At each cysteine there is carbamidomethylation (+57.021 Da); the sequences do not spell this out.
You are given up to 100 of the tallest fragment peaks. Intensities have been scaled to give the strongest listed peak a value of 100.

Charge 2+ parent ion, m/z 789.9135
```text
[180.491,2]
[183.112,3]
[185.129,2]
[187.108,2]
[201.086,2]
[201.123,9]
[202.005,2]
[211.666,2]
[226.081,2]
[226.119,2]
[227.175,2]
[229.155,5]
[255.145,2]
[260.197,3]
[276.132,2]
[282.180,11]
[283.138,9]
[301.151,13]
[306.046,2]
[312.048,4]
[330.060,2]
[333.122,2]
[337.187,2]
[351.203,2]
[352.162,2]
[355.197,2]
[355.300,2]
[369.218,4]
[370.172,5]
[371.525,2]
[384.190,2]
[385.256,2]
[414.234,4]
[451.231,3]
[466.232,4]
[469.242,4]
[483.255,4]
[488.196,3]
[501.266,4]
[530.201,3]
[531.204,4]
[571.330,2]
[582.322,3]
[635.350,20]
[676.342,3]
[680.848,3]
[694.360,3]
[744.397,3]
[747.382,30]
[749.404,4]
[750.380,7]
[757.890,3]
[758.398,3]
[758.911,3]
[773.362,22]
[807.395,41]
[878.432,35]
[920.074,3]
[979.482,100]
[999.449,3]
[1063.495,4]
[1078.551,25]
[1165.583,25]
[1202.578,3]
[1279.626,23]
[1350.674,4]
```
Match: LSVNSVTAGDYSRPL
Posterior probability: 0.99
Modifications: none; Precursor mass error: +4.8 ppm; Bonds covered: 11 of 14; Stretches of unproven order: L1-S2, Y11-S12, P14-L15
Identified fragments: 979.48 -> y9; 807.40 -> y7; 878.43 -> y8; 1165.58 -> y11; 1078.55 -> y10; 1279.63 -> y12; 635.35 -> y5; 301.15 -> int. SVN; 282.18 -> b3-H2O; 201.12 -> b2; 283.14 -> int. SVN-H2O; 750.38 -> y6; 229.16 -> y2; 501.27 -> b5; 1350.67 -> b13; 483.26 -> b5-H2O; 414.23 -> b4; 680.85 -> y13-H2O^2; 582.32 -> b6-H2O; 183.11 -> b2-H2O; 385.26 -> y3; 187.11 -> int. SV

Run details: Species sampled: Homo sapiens. Conditions of this sample: material: cell lysate tryptic digest; method: 1D RP UHPLC-MS/MS, 180 min gradient. The experiment used HCD for fragmentation.